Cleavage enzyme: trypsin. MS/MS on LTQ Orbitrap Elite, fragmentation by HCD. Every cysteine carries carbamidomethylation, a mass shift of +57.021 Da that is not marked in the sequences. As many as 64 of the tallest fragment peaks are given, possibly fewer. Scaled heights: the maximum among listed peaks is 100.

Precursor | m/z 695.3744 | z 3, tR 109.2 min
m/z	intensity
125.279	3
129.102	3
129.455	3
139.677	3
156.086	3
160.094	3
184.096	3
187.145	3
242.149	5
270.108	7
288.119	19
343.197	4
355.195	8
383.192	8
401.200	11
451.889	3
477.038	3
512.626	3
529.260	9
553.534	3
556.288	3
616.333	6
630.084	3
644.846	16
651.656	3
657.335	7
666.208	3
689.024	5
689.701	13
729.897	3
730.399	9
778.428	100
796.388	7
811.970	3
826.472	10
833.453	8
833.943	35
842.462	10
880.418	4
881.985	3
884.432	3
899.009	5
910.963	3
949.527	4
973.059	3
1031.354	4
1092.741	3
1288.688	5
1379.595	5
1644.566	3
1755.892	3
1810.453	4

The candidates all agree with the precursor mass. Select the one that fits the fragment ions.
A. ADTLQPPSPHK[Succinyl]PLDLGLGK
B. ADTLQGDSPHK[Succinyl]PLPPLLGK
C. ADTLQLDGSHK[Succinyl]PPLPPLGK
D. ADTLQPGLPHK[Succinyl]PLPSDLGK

Option: D; peptide: ADTLQPGLPHK[Succinyl]PLPSDLGK. Matched b and y ions stand at 9 for A, 8 for B, 8 for C and 13 for D.

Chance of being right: 0.90
Ions assigned:
129.102: y1-H2O
242.149: internal LQ
270.108: b3-H2O
288.119: b3
343.197: internal TLQ
383.192: b4-H2O
401.200: b4
529.260: b5
616.333: y6
644.846: y11++
689.701: precursor-NH3+++
729.897: y13++
778.428: y14++
826.472: y8
833.453: y15-H2O++
833.943: y15-NH3++
842.462: y15++
884.432: b16++
899.009: y16++
949.527: y17++
1288.688: y11